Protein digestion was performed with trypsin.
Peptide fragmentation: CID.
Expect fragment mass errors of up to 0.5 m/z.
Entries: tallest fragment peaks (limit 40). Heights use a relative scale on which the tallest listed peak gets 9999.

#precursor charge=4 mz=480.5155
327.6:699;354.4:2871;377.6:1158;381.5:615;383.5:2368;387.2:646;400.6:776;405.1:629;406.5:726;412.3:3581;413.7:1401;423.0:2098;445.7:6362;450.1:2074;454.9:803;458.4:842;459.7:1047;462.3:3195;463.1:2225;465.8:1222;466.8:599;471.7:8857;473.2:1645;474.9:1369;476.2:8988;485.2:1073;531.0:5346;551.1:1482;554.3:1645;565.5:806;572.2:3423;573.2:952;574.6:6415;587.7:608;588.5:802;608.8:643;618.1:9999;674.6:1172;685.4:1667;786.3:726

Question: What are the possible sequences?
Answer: [TMT6plex]-PSASLSSHNRPPVQGR
How sure: very strong

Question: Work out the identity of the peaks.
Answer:
354.4	y9³⁺
383.5	y10³⁺
405.1	y7²⁺
412.3	y11³⁺
423.0	b10³⁺
450.1	y12³⁺
462.3	y8²⁺
476.2	parent-H2O⁴⁺
485.2	b3
531.0	y9²⁺
554.3	b4-H2O
572.2	b4
573.2	b4 isotope
574.6	y10²⁺
608.8	y11-H2O²⁺
618.1	y11²⁺
674.6	y12²⁺
685.4	b5

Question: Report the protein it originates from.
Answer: Synapsin-3 (Syn3, Q8JZP2), residues 501 to 516.

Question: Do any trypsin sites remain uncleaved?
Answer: None present.

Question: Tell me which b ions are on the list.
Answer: b3, b4, b5 and b10.